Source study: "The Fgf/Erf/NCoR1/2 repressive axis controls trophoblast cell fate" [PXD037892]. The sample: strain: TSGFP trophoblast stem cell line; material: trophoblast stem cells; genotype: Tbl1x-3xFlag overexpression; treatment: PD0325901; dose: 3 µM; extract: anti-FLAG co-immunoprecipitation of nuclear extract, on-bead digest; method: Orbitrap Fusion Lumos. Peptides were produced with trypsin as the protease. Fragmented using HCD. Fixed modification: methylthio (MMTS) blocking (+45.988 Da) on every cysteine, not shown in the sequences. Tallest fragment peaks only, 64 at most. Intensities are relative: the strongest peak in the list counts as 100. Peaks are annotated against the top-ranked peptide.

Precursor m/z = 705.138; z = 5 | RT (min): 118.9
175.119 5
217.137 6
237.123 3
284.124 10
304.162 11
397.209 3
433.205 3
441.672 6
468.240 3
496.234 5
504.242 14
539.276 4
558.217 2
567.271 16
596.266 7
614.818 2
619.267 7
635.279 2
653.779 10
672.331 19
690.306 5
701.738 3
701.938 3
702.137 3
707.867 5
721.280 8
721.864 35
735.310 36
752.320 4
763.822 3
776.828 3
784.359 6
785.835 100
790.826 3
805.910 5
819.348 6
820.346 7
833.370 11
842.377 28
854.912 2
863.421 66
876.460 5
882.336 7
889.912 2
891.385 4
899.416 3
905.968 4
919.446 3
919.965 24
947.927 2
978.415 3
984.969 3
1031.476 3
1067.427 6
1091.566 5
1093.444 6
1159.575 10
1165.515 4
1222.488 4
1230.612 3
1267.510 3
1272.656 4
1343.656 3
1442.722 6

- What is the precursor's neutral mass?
  Multiplying (m/z − 1.00728) by 5 gives a neutral mass of 3520.654 Da.

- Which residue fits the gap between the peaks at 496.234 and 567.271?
  The separation is 71.037, consistent with alanine (A) at residue mass 71.037.

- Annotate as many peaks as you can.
  175.119  y1
304.162  y2
433.205  y3
504.242  y4
619.267  y5
690.306  y6
819.348  y7
596.266  y10^2
653.779  y11^2
735.310  y12^2
785.835  y13^2
842.377  y14^2
496.234  b4
567.271  b5
1091.566  b10
614.818  b11^2
1343.656  b12
672.331  b12^2
1442.722  b13
721.864  b13^2
805.910  b15^2
863.421  b16^2
919.965  b17^2
776.828  y13-H2O^2
833.370  y14-H2O^2
889.912  y15-H2O^2
947.927  y16-NH3^2
1031.476  y18-H2O^2
854.912  b16-NH3^2
217.137  a2
468.240  a4
539.276  a5
701.738  p-NH3^5
284.124  internal-PAD
397.209  internal-PADL
701.938  p-NH3^5 M+1
702.137  p-NH3^5 M+2

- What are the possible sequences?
  MLNHAPSVQIHDVPADLLTYDRTDEADAEER
P(correct): 99%

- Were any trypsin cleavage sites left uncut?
  Missed sites: 1, after R22.

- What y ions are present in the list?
  y1, y2, y3, y4, y5, y6, y7, y10, y11, y12, y13 and y14.

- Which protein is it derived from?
  Histone deacetylase 3 (Hdac3, O88895), residues 368 to 398.